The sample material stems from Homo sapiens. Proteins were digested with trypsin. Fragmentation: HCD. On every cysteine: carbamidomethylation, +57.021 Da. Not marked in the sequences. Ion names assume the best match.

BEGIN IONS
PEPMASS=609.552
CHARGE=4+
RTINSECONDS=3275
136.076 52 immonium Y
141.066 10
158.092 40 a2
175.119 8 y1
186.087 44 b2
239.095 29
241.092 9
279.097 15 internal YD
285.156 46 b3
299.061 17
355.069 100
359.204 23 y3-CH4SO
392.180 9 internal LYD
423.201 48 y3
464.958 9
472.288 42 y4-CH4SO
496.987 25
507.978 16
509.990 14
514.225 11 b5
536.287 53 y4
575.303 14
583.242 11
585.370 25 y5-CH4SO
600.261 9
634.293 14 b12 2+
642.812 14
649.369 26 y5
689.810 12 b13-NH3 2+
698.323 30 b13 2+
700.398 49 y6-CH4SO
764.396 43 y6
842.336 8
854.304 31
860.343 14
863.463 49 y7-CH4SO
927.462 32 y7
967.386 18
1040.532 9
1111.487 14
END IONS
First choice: NAVNDAGFHLNNQLYDIITM(ox)R
Confidence in the match: 99%
Formula: C105H163N31O34S | Backbone bonds with an ion: 11 of 20 | Protein match: Calpain-3 (CAPN3, P20807) | Residues: 749-769 | Measured neutral mass: 2434.179 Da | Stretches of unproven order: N1-A2, N4-D5, A6-N12, T19-M20